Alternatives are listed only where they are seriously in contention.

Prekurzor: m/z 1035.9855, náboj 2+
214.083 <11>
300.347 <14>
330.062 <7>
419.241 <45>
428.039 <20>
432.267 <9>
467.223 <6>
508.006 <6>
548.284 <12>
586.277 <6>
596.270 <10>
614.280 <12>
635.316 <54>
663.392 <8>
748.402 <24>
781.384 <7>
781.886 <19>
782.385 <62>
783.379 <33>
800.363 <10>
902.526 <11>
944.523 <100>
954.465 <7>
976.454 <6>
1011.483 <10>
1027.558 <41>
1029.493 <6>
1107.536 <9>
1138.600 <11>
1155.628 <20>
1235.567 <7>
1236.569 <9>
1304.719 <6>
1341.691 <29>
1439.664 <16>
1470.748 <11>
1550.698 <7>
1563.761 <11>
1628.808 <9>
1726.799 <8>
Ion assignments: y3 +PFR = 419.241; y4 +E = 548.284; y5 +S = 635.316; y6 +I = 748.402; y8 +PV = 944.523; y11 +WQT[Phospho] = 1439.664; y14 +GTE = 1726.799; y9-H3PO4 = 1027.558; y9-H2O = 1107.536; y10-H3PO4 = 1155.628; y10-NH3 = 1236.569; y11-H3PO4 = 1341.691; y12-H3PO4 = 1470.748; y12-H2O = 1550.698; y14-H3PO4 = 1628.808; b3-H2O = 214.083; b7-H2O = 614.280; b8-H2O = 800.363
Shortlist:
1) GSSLGTEWQT[Phospho]PVISEPFR - near certain, 99%
PTMs: phosphorylation on T10
Elemental formula: C89H136N23O32P
Precursor mass error: +5.1 ppm
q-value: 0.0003
From protein: Centrosomal protein of 85 kDa (CEP85, Q6P2H3)
Organism: Homo sapiens
Residues whose order the peaks leave open: G1-L4, G5-E7, W8-T10, P11-V12, P16-R18

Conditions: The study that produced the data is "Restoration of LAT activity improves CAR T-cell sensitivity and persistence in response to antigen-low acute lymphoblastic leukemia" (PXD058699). This one is from Homo sapiens. Sample details: strain: Jurkat (CD22BBz CAR clone) co-incubated with NALM6; material: cells; time: 15 min co-incubation; extract: phosphopeptides (TiO2 and Fe-NTA enrichment); fraction: high pH fraction 6. The digest was prepared with trypsin. Measured on Q Exactive HF-X (HCD).